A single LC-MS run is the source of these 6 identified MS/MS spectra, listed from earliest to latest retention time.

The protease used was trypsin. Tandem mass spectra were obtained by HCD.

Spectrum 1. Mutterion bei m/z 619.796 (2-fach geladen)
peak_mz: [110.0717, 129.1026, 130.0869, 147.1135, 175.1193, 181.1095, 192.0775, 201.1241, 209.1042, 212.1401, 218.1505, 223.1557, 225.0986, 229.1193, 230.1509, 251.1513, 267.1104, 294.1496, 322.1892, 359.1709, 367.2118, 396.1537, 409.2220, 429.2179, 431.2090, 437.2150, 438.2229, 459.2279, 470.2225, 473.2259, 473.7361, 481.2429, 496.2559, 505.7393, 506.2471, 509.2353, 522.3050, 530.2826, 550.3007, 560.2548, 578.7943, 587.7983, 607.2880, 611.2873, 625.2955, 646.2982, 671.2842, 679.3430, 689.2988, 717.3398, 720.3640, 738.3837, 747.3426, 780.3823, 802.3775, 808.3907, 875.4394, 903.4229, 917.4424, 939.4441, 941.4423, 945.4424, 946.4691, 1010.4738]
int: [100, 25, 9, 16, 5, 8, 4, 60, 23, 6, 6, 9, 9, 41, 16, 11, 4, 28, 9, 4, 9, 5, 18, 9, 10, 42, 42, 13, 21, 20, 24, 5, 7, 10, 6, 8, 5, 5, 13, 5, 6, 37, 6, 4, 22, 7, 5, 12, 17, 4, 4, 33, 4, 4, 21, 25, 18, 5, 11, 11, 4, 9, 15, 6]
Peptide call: DLAHIEEHM[Oxidation]K
Chance of being right: 99%
Lower-ranked matches: nothing close
Share of listed intensity explained: 83%
Fragment assignments: 147.1135 y1 | 294.1496 y2 | 431.2090 y3 | 560.2548 y4 | 689.2988 y5 | 802.3775 y6 | 939.4441 y7 | 470.2225 y7^2 | 1010.4738 y8 | 505.7393 y8^2 | 229.1193 b2 | 437.2150 b4 | 550.3007 b5 | 679.3430 b6 | 808.3907 b7 | 945.4424 b8 | 473.2259 b8^2 | 129.1026 y1-H2O | 130.0869 y1-NH3 | 230.1509 y2-CH4SO | 367.2118 y3-CH4SO | 496.2559 y4-CH4SO | 625.2955 y5-CH4SO | 671.2842 y5-H2O | 738.3837 y6-CH4SO | 875.4394 y7-CH4SO | 438.2229 y7-CH4SO^2 | 201.1241 a2 | 409.2220 a4 | 522.3050 a5 | 587.7983 parent-CH4SO^2 | 611.2873 parent-NH3^2 | 181.1095 int(AH-CO) | 209.1042 int(AH) | 223.1557 int(HI-CO) | 251.1513 int(HI) | 267.1104 int(EH) | 322.1892 int(LAH) | 396.1537 int(EEH) | 509.2353 int(HIEE) | 110.0717 Imm-H

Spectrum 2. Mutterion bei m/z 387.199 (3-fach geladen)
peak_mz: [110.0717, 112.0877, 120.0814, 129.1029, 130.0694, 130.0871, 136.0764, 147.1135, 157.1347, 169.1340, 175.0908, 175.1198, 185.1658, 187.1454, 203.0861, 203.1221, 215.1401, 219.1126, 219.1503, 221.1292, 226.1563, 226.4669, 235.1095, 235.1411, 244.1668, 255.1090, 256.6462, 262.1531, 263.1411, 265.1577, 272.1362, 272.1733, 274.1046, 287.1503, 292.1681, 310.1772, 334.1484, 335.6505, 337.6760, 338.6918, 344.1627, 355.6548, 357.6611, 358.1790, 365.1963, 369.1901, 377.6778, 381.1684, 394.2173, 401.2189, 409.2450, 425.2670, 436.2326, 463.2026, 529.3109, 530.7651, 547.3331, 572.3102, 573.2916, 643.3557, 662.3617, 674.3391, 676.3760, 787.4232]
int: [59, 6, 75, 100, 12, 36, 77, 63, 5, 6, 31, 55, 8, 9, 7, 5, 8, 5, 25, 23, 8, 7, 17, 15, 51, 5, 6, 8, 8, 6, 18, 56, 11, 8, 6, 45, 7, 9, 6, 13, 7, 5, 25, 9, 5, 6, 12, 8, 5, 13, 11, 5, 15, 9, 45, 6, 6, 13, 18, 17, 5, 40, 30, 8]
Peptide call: VGDTITHFNR
Chance of being right: 99%
Lower-ranked matches: nothing close
Share of listed intensity explained: 34%
Fragment assignments: 175.1198 y1 | 436.2326 y3 | 573.2916 y4 | 287.1503 y4^2 | 674.3391 y5 | 337.6760 y5^2 | 787.4232 y6 | 394.2173 y6^2 | 530.7651 y9^2 | 272.1362 y2-NH3 | 129.1029 a2 | 274.1046 int(GDT) | 110.0717 Imm-H | 112.0877 Imm-R-NH3 | 120.0814 Imm-F

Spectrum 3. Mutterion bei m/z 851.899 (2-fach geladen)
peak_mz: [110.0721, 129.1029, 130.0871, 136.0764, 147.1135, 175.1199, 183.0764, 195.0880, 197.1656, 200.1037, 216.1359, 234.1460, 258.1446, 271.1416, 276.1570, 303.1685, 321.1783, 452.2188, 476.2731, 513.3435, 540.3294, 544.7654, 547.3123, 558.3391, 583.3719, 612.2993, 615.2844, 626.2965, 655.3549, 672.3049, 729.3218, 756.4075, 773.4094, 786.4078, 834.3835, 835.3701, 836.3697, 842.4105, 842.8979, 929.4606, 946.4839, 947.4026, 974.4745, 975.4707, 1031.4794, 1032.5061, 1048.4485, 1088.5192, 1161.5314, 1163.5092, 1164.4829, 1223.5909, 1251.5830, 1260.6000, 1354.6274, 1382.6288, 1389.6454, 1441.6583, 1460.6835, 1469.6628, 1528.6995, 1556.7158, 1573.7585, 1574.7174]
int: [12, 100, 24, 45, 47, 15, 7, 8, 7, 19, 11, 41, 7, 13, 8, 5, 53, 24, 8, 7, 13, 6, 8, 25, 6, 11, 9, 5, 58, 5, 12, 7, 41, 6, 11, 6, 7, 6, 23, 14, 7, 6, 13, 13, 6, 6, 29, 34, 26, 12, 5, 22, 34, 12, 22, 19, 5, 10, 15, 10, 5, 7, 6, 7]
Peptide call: AQALRDTSMGGYMSSK
Chance of being right: 99%
Lower-ranked matches: nothing close
Share of listed intensity explained: 69%
Fragment assignments: 147.1135 y1 | 234.1460 y2 | 321.1783 y3 | 452.2188 y4 | 615.2844 y5 | 672.3049 y6 | 729.3218 y7 | 947.4026 y9 | 1048.4485 y10 | 200.1037 b2 | 271.1416 b3 | 540.3294 b5 | 655.3549 b6 | 756.4075 b7 | 974.4745 b9 | 1088.5192 b11 | 544.7654 b11^2 | 1251.5830 b12 | 626.2965 b12^2 | 1382.6288 b13 | 1469.6628 b14 | 129.1029 y1-H2O | 130.0871 y1-NH3 | 216.1359 y2-H2O | 303.1685 y3-H2O | 183.0764 b2-NH3 | 946.4839 a9 | 1223.5909 a12 | 1354.6274 a13 | 1441.6583 a14 | 842.8979 parent-H2O^2 | 136.0764 Imm-Y | 975.4707 b9 13C

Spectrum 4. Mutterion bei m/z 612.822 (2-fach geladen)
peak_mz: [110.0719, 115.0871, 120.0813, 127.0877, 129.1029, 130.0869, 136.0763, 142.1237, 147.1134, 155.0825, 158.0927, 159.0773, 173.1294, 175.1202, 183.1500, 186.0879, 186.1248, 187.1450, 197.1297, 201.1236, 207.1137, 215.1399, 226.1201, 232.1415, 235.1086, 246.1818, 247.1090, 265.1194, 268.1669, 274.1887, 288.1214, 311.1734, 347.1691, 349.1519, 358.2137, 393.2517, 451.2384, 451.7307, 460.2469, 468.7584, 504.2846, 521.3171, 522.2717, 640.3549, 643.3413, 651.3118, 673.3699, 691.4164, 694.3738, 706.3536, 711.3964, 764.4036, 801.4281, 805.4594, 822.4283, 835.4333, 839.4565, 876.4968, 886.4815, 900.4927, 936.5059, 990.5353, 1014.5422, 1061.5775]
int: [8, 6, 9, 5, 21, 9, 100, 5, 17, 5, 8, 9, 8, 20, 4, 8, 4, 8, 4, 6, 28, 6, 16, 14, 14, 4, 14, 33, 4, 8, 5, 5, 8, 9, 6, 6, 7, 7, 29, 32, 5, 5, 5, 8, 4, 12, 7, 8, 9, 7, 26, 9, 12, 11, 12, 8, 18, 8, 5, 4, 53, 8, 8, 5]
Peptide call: YANANGLQFVK
Chance of being right: 99%
Lower-ranked matches: nothing close
Share of listed intensity explained: 34%
Fragment assignments: 147.1134 y1 | 246.1818 y2 | 393.2517 y3 | 691.4164 y6 | 805.4594 y7 | 876.4968 y8 | 990.5353 y9 | 1061.5775 y10 | 235.1086 b2 | 349.1519 b3 | 129.1029 y1-H2O | 130.0869 y1-NH3 | 504.2846 y4-NH3 | 207.1137 a2 | 120.0813 Imm-F | 136.0763 Imm-Y

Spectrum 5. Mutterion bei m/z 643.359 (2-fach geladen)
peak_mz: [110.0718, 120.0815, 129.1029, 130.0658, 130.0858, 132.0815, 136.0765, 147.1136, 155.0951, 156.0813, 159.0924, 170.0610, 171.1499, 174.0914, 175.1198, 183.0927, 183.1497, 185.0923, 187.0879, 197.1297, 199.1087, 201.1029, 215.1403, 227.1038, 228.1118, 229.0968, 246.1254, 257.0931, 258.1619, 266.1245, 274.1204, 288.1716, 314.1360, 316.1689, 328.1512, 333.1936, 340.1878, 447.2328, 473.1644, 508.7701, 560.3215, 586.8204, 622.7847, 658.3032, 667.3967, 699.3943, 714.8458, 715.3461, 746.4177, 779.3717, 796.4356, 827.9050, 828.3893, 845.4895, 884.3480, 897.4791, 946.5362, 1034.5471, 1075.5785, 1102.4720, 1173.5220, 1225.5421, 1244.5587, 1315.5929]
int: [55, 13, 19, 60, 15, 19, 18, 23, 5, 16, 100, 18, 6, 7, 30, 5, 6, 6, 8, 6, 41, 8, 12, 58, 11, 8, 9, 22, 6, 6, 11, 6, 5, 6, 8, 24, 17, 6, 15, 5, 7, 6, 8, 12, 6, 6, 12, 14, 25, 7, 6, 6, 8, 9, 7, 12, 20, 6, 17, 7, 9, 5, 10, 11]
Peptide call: IPETVSVLTGNR
Chance of being right: 90%
Lower-ranked matches: nothing close
Share of listed intensity explained: 15%
Fragment assignments: 175.1198 y1 | 447.2328 y4 | 560.3215 y5 | 746.4177 y7 | 845.4895 y8 | 946.5362 y9 | 1075.5785 y10 | 586.8204 y11^2 | 340.1878 b3 | 183.1497 a2

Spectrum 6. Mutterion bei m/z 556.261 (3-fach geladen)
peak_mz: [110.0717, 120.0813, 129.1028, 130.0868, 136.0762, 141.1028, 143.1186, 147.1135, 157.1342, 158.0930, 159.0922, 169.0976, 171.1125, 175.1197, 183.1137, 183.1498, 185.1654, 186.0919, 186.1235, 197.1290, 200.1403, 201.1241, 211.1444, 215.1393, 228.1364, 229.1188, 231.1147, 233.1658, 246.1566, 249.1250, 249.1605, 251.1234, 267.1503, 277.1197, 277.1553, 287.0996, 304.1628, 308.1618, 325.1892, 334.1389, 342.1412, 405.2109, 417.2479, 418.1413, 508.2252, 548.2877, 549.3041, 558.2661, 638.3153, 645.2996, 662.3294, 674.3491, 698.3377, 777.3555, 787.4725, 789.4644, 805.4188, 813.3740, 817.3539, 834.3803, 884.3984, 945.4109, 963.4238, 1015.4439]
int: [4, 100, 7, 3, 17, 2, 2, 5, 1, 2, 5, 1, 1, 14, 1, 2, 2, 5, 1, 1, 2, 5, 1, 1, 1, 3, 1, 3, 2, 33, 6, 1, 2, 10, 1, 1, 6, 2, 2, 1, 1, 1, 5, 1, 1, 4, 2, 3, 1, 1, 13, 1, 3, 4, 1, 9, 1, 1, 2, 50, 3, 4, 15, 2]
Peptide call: YLDLFMADHEAWR
Chance of being right: 99%
Lower-ranked matches: nothing close
Share of listed intensity explained: 42%
Fragment assignments: 175.1197 y1 | 698.3377 y5 | 884.3984 y7 | 1015.4439 y8 | 508.2252 y8^2 | 277.1553 b2 | 158.0930 y1-NH3 | 249.1605 a2 | 201.1241 int(LD-CO) | 229.1188 int(LD) | 110.0717 Imm-H | 120.0813 Imm-F | 136.0762 Imm-Y | 159.0922 Imm-W